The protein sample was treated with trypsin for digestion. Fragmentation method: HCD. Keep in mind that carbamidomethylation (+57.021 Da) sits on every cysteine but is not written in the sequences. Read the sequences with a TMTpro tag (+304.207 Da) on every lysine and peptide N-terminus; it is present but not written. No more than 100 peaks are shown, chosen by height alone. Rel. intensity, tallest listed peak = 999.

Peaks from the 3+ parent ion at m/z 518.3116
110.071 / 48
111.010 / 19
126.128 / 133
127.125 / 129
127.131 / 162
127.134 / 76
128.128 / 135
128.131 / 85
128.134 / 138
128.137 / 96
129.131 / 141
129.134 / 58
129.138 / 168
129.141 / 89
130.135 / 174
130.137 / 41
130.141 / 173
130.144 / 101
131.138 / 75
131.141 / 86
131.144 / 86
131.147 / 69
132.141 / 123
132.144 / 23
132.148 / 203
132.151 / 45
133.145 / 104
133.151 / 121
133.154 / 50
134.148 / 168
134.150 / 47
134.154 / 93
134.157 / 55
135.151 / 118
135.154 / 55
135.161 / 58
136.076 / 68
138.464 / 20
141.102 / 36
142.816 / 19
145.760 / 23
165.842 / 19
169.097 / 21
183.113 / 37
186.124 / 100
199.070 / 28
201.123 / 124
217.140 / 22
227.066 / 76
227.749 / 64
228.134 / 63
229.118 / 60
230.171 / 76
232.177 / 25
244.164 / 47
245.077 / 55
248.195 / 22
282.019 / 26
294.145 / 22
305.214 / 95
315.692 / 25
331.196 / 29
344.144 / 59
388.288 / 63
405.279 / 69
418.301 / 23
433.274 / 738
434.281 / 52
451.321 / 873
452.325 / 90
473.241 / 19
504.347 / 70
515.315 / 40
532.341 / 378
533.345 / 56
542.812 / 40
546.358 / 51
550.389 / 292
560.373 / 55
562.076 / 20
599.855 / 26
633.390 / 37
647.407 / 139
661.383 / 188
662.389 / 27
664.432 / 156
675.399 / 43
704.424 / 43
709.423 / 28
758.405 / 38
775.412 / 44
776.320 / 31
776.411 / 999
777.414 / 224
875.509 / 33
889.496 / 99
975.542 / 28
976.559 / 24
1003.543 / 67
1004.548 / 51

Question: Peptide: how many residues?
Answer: Residues: 8.

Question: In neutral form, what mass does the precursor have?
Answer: 1551.913 Da. Working: subtract the proton mass 1.00728 from the m/z, then multiply by 3.

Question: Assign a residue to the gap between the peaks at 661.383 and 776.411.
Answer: Observed difference: 115.028. Matching residue: aspartate (D). Residue mass: 115.027.

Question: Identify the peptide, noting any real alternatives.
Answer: QVEDLNVK (secure)

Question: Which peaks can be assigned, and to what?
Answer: 451.321 [y1], 550.389 [y2], 664.432 [y3], 433.274 [b1], 532.341 [b2], 661.383 [b3], 776.411 [b4], 889.496 [b5], 1003.543 [b6], 647.407 [y3-17], 875.509 [y5-17], 515.315 [b2-17], 758.405 [b4-18], 405.279 [a1], 504.347 [a2], 633.390 [a3], 975.542 [a6], 201.123 [internal-VE-28], 227.066 [internal-ED-18], 228.134 [internal-LN], 229.118 [internal-VE], 245.077 [internal-ED], 344.144 [internal-VED], 305.214 [tag ion], 126.128 [tag reporter], 127.125 [tag reporter], 127.131 [tag reporter], 127.134 [tag reporter], 128.128 [tag reporter], 128.131 [tag reporter], 128.134 [tag reporter], 128.137 [tag reporter], 129.131 [tag reporter], 129.134 [tag reporter], 129.138 [tag reporter], 129.141 [tag reporter], 130.135 [tag reporter], 130.137 [tag reporter], 130.141 [tag reporter], 130.144 [tag reporter], 131.138 [tag reporter], 131.141 [tag reporter], 131.144 [tag reporter], 131.147 [tag reporter], 132.141 [tag reporter], 132.144 [tag reporter], 132.148 [tag reporter], 132.151 [tag reporter], 133.145 [tag reporter], 133.151 [tag reporter], 133.154 [tag reporter], 134.148 [tag reporter], 134.150 [tag reporter], 134.154 [tag reporter], 134.157 [tag reporter], 135.151 [tag reporter], 135.154 [tag reporter], 135.161 [tag reporter], 434.281 [b1 isotope], 452.325 [y1 isotope], 533.345 [b2 isotope], 662.389 [b3 isotope], 777.414 [b4 isotope], 1004.548 [b6 isotope]